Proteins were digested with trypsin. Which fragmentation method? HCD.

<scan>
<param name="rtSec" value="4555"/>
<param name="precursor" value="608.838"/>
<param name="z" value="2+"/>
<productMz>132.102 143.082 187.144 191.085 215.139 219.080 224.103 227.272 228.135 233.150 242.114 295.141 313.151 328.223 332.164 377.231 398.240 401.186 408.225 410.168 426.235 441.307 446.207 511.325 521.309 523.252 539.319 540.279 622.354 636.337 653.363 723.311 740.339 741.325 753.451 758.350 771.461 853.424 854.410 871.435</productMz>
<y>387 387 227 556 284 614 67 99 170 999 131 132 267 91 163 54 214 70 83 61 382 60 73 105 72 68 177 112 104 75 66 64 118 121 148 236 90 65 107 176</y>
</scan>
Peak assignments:
  132.102 y1
  191.085 a2
  215.139 y2-H2O
  219.080 b2
  224.103 internal PGS-H2O
  228.135 internal LN
  233.150 y2
  242.114 internal PGS
  313.151 internal PGSA
  328.223 y3-H2O
  332.164 b3
  426.235 internal PGSAL
  441.307 y4-H2O
  446.207 b4
  539.319 internal PGSALL
  740.339 b8-H2O
  741.325 b8-NH3
  753.451 y8-H2O
  758.350 b8
  771.461 y8
  853.424 b9-H2O
  854.410 b9-NH3
  871.435 b9
Likeliest peptide: SMLNPGSALLTL
Certainty: 99%
Chemical formula: C53H93N13O17S | Calculated monoisotopic mass: 1215.6533 Da | Bonds covered: 7 of 11 | Measured neutral mass: 1215.661 Da